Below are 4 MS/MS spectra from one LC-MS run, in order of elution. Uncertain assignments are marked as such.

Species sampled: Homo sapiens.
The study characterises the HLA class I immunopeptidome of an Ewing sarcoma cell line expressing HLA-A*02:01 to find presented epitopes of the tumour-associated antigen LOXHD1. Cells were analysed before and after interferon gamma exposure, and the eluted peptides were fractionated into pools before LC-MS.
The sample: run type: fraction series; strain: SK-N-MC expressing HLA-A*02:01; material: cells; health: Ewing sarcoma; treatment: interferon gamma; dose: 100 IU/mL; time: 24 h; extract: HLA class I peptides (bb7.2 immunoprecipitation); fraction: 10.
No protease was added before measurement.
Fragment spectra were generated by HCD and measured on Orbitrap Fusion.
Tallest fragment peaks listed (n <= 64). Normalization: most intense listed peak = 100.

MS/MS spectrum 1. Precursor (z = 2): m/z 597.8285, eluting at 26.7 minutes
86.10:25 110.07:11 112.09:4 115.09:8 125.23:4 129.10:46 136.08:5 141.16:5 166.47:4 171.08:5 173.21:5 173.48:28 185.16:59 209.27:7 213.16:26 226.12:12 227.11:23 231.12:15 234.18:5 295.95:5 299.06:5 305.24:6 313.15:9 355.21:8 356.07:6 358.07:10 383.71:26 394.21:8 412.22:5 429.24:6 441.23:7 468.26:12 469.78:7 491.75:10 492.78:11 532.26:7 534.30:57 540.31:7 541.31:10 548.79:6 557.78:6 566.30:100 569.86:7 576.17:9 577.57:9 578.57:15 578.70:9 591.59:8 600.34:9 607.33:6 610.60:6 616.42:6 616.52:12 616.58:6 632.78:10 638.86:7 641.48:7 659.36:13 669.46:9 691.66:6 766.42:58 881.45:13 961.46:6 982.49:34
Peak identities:
227.11 y_2
355.21 y_3
541.31 y_5
766.42 y_7
383.71 y_7++
881.45 y_8
441.23 y_8++
982.49 y_9
491.75 y_9++
213.16 b_2
429.24 b_4
185.16 a_2
313.15 int(PQS)
412.22 int(PQSV)
540.31 int(PQSVK)
86.10 immonium L/I
110.07 immonium H
Proposed peptides:
1) VLTDPQSVKHA [95%]
Monoisotopic mass: 1193.6404 Da

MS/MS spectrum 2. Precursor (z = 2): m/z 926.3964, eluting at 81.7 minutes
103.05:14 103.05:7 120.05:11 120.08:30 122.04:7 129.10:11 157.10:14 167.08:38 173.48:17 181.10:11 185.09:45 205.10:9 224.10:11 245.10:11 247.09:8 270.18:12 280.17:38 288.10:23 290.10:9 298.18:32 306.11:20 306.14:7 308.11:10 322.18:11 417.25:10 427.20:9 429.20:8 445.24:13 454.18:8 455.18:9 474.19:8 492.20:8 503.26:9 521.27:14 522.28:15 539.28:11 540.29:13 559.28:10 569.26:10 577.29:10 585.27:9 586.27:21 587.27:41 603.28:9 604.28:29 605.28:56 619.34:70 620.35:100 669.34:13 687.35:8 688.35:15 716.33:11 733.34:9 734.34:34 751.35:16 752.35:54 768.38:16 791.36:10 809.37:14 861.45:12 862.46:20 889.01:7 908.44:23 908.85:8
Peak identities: -
Proposed peptides: unidentified

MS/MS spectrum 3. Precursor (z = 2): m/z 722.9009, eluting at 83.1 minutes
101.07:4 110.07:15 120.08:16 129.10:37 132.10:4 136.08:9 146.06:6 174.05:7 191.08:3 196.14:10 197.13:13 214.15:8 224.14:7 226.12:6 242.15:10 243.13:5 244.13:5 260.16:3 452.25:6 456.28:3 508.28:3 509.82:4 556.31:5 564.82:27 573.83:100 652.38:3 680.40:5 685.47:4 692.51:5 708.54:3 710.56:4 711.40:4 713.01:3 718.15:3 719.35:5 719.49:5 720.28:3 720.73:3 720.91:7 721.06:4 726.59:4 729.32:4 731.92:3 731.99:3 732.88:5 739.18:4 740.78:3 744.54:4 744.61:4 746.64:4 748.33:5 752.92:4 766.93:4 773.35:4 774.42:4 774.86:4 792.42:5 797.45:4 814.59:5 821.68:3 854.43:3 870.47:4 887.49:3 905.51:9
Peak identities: -
Proposed peptides: none found

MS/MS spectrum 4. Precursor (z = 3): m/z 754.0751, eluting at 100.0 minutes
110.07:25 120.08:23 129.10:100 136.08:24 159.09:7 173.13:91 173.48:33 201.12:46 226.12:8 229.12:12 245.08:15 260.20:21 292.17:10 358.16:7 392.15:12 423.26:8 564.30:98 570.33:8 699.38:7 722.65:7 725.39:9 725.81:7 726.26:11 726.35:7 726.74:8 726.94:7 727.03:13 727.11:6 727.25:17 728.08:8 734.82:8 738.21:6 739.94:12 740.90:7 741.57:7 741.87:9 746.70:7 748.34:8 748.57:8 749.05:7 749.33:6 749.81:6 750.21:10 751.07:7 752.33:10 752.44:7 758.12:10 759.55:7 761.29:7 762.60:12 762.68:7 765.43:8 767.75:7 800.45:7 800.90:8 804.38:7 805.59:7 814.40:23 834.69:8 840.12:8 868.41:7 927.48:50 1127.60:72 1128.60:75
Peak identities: -
Proposed peptides: no reliable match